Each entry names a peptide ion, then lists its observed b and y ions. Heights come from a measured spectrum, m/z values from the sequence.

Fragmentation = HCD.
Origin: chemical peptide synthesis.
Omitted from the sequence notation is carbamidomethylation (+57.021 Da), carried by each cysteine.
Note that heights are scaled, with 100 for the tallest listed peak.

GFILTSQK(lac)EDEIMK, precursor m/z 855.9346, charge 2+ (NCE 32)
147.113 100 y1
205.097 59 b2
278.153 19 y2
318.181 78 b3
391.237 4 y3
431.265 8 b4
520.280 16 y4
532.313 11 b5
596.298 11 b10^2+
635.307 43 y5
660.820 1 b11^2+
697.348 10 y11^2+
717.362 12 b12^2+
747.404 17 b7
764.349 31 y6
964.466 34 y7
1092.524 10 y8
1179.556 25 y9
1280.604 54 y10
1320.632 6 b11
1393.688 22 y11
1506.772 2 y12

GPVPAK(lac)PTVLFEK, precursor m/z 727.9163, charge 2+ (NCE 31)
147.113 15 y1
155.081 100 b2
254.150 18 b3
276.155 9 y2
351.203 3 b4
360.208 1 b7^2+
417.242 3 y7^2+
422.240 2 b5
423.224 13 y3
460.266 1 b9^2+
517.300 7 y8^2+
536.308 8 y4
552.819 2 y9^2+
601.345 69 y10^2+
622.356 8 b6
635.376 3 y5
650.879 1 y11^2+
736.424 3 y6
820.456 1 b8
833.477 57 y7
1032.609 1 b10
1033.593 12 y8
1104.630 8 y9
1179.677 1 b11
1201.683 38 y10
1300.751 3 y11
1308.720 1 b12

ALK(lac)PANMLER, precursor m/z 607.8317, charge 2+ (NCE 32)
175.119 14 y1
185.128 10 b2
334.192 1 b6^2+
367.187 1 y6^2+
385.245 19 b3
415.713 5 y7^2+
417.246 3 y3
515.771 18 y8^2+
548.286 2 y4
572.313 3 y9^2+
662.329 3 y5
733.366 4 y6
798.418 1 b7
830.419 100 y7
1030.535 6 y8
1040.544 1 b9

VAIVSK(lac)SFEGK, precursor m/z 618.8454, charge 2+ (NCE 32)
147.113 8 y1
171.113 77 b2
204.134 18 y2
284.197 63 b3
333.177 8 y3
379.226 1 b7^2+
383.265 6 b4
384.200 1 y6^2+
427.716 4 y7^2+
452.761 1 b8^2+
470.297 1 b5
477.251 6 y8^2+
480.245 14 y4
517.282 1 b9^2+
533.793 4 y9^2+
567.277 23 y5
757.445 1 b7
767.393 17 y6
854.425 100 y7
953.494 82 y8
1066.578 29 y9
1090.578 1 b10
1137.615 15 y10

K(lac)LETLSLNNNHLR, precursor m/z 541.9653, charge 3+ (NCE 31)
175.119 100 y1
288.203 33 y2
314.207 59 b2
327.178 13 y5^2+
329.195 4 b5^2+
372.711 1 b6^2+
384.199 15 y6^2+
425.262 25 y3
440.741 11 y7^2+
443.250 32 b3
484.257 35 y8^2+
486.274 2 b8^2+
539.305 18 y4
540.799 24 y9^2+
544.298 10 b4
591.323 33 y10^2+
600.317 2 b10^2+
653.348 23 y5
655.844 32 y11^2+
657.382 8 b5
712.386 4 y12^2+
744.414 1 b6
767.391 65 y6
857.498 1 b7
880.475 35 y7
967.507 48 y8
971.541 24 b8
1080.591 11 y9
1181.639 4 y10
1310.681 1 y11